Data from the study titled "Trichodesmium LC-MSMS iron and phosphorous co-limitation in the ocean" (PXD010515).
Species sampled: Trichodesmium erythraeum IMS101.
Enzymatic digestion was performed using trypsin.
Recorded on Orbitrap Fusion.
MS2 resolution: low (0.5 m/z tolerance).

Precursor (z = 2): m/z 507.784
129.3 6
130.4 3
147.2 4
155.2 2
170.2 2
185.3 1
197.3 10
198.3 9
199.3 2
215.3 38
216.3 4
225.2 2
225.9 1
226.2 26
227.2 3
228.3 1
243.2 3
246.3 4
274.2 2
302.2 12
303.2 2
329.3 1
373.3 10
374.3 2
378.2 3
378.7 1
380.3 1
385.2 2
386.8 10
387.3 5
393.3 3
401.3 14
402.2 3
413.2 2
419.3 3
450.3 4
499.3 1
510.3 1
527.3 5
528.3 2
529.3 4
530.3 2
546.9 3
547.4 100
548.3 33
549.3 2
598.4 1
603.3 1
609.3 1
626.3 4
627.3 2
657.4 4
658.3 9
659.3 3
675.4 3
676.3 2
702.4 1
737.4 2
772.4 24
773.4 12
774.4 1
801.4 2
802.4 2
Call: EIPQPGFVK - 99%
Monoisotopic mass: 1013.5546 Da | Bonds covered: 6 of 8 | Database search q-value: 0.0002 | Organism: Trichodesmium erythraeum | Stretches of unproven order: E1-I2, P5-G6
Peaks accounted for: 547.4 (y5), 215.3 (a2), 548.3 (y5 13C), 772.4 (y7), 773.4 (y7 13C), 386.8 (y7^2+), 658.3 (y6-NH3), 147.2 (y1), 529.3 (y5-H2O), 246.3 (y2), 657.4 (y6-H2O), 659.3 (y6-NH3 13C), 393.3 (y3), 243.2 (b2), 675.4 (y6)